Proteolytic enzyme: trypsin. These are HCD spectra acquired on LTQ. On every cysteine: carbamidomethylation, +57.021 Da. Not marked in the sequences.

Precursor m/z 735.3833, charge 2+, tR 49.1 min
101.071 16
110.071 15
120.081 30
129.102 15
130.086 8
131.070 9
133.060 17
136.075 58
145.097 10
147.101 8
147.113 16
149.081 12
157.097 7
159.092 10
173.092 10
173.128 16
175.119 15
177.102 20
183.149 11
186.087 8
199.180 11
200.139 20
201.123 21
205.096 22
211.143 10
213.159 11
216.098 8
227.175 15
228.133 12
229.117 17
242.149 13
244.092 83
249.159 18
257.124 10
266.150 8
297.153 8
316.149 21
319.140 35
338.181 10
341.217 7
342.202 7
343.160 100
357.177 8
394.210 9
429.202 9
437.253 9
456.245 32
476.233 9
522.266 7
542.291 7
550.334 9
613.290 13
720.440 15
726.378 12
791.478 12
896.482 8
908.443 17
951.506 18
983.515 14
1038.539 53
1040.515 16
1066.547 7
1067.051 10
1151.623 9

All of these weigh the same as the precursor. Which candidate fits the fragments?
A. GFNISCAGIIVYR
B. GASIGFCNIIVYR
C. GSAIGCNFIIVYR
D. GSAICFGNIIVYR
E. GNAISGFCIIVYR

Choice A (GFNISCAGIIVYR). The b and y ion matches total 11 for A, 5 for B, 5 for C, 5 for D and 4 for E.

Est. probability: 99%
Peak annotations:
| m/z | ion |
|---|---|
| 120.08 | imm. F |
| 136.08 | imm. Y |
| 175.12 | y1 |
| 177.10 | a2 |
| 205.10 | b2 |
| 242.15 | int(AGI) |
| 319.14 | b3 |
| 338.18 | y2 |
| 437.25 | y3 |
| 550.33 | y4 |
| 720.44 | y6 |
| 726.38 | precursor-H2O(2+) |
| 791.48 | y7 |
| 951.51 | y8 |
| 1038.54 | y9 |
| 1151.62 | y10 |
Probably co-isolated: TAANAIYVPPAQQGTIDLQSGILHAEEK, 4+, precursor 734.64. Ions: y1 147.11, b2 173.09, y4 476.23, b6 542.29, y5 613.29, y8 896.48, y9 983.52